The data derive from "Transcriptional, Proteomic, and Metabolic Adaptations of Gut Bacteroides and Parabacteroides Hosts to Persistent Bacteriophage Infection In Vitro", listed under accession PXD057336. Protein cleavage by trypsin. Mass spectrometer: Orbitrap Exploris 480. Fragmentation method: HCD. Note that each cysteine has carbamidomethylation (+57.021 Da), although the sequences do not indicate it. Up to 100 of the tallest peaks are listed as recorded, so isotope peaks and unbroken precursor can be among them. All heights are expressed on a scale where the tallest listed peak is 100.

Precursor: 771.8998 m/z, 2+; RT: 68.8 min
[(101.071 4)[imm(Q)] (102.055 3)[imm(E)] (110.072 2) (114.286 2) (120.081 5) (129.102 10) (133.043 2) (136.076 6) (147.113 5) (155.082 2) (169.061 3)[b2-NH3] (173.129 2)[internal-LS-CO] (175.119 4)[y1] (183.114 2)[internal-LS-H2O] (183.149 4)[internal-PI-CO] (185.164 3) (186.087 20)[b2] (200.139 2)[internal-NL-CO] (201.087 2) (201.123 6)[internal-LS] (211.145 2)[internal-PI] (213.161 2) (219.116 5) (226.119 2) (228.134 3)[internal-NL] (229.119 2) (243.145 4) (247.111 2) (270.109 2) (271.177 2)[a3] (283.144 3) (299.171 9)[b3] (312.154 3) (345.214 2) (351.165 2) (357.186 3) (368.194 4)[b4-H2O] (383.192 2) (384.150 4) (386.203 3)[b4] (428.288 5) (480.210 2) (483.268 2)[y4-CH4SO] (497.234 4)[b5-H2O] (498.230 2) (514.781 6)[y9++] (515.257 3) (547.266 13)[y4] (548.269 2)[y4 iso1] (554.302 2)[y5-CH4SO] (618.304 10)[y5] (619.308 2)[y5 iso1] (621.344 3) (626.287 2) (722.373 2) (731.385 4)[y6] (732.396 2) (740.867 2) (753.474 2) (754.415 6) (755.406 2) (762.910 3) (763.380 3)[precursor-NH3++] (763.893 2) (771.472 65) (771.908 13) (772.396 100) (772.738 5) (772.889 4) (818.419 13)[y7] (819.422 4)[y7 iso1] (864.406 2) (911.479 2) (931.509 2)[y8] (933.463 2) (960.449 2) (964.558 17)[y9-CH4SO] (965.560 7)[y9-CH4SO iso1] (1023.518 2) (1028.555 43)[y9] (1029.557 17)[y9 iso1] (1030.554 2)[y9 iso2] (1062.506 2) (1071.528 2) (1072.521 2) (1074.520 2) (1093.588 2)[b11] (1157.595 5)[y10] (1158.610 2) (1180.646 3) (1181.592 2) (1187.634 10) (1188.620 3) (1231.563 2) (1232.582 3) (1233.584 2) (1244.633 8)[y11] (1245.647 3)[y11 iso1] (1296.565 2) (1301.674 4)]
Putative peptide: ANLSEPISLAPM[+15.9949]QR (prob. 0.99)
Molecular formula: C65H111N19O22S
Monoisotopic mass: 1541.7872 Da
Matched intensity: 41%
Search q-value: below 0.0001
Species: Bacteroides intestinalis